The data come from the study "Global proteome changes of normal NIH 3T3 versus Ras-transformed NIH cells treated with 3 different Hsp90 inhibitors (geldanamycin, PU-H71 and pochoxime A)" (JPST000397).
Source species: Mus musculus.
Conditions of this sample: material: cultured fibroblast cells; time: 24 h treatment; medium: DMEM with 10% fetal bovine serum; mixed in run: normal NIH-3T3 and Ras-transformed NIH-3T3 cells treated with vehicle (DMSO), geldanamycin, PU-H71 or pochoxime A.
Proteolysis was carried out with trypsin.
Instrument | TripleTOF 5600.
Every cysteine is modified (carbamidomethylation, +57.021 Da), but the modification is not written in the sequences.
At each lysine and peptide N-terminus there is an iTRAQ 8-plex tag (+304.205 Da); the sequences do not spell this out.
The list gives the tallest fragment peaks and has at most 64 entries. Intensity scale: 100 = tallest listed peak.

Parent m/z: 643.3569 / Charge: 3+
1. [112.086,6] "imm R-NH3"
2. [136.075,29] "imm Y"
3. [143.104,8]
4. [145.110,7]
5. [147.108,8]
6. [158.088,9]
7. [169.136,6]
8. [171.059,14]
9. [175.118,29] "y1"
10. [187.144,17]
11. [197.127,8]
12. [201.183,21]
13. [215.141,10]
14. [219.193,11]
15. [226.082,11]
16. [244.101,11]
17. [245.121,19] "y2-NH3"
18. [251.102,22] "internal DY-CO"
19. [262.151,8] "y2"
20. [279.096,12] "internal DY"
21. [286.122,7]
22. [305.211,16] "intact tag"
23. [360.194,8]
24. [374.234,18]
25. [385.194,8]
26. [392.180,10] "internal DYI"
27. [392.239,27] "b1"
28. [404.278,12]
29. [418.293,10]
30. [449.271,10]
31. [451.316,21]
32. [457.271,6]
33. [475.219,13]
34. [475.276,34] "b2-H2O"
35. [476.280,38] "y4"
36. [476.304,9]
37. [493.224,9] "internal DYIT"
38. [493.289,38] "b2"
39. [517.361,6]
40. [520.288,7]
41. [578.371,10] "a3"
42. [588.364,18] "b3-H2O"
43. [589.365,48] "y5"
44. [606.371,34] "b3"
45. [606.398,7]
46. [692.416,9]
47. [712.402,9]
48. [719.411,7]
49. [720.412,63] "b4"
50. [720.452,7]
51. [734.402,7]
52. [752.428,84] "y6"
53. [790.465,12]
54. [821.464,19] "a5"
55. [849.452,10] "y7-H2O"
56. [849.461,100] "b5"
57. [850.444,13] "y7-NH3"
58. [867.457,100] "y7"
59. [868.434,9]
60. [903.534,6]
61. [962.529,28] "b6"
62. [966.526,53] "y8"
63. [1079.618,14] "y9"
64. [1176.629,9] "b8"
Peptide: STLNELVDYITISR, very high
PTMs: only the fixed ones | Theoretical neutral mass: 1927.0569 Da | Precursor error: -4.2 ppm | Matched intensity: 72% | Protein: Serine/threonine-protein phosphatase 2A 56 kDa regulatory subunit epsilon isoform (Ppp2r5e, Q61151) | Position in protein: 91-104 | Taxon: Mus musculus | Neutral mass: 1927.049 Da | Stretches of unproven order: T11-I12